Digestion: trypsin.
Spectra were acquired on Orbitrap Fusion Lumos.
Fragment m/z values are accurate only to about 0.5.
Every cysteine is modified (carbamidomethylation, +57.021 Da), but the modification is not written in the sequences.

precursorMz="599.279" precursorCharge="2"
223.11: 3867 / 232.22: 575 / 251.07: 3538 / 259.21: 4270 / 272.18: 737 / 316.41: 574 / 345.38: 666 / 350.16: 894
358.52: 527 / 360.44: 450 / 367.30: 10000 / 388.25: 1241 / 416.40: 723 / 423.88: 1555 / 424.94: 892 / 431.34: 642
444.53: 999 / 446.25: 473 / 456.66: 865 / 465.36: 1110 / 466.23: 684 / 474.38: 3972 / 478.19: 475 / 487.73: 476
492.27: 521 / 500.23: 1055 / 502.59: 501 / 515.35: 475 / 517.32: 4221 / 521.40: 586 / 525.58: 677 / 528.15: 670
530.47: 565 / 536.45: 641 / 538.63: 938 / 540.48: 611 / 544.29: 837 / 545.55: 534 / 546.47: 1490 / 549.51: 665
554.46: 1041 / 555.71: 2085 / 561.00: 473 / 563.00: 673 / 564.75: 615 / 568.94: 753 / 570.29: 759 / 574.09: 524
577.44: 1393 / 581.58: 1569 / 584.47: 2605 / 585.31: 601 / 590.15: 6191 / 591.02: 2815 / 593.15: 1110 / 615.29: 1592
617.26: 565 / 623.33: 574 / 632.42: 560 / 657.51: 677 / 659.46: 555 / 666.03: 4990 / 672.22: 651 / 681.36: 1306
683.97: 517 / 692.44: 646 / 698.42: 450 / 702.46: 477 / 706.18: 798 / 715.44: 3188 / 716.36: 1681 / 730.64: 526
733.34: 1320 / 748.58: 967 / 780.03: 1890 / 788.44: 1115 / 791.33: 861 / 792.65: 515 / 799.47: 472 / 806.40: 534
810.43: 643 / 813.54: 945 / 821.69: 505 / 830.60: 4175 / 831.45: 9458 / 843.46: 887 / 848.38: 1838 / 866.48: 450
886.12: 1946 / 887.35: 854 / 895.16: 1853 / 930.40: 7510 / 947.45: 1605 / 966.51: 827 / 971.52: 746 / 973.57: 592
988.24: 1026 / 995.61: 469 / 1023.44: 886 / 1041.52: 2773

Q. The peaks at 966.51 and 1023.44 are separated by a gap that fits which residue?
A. Observed 56.93, residue mass 57.02, matched to glycine (G).

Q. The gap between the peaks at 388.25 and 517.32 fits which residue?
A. Delta = 129.07; match: glutamate (E) (residue mass 129.04).

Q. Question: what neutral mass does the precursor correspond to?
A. By the relation M = (m/z − 1.00728) × 2, M is 1196.543 Da.

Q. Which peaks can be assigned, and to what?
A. y2 +GR (232.22) | y3 +R (388.25) | y4 +E (517.32) | y5 +D (632.42) | y6 +T (733.34) | y6++ (367.30) | y7 +D (848.38) | y8 +V (947.45) | y8++ (474.38) | y9++ +Y (555.71) | b2 +SY (251.07) | b3 +V (350.16) | b6 +DTD (681.36) | b7 +E (810.43) | b8 +R (966.51) | b9 +G (1023.44) | y4-NH3 (500.23) | y5-NH3 (615.29) | a2 (223.11) | b4 or y8-H2O++ (465.36) | parent-H2O++ (590.15)

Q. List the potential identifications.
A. SYVDTDERGR (prob. 99%)

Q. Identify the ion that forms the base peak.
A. Identity of m/z 367.30: y6++ - the last 6 residues (TDERGR), charge 2+.

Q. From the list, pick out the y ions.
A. y2, y3, y4, y5, y6, y7, y8 and y9.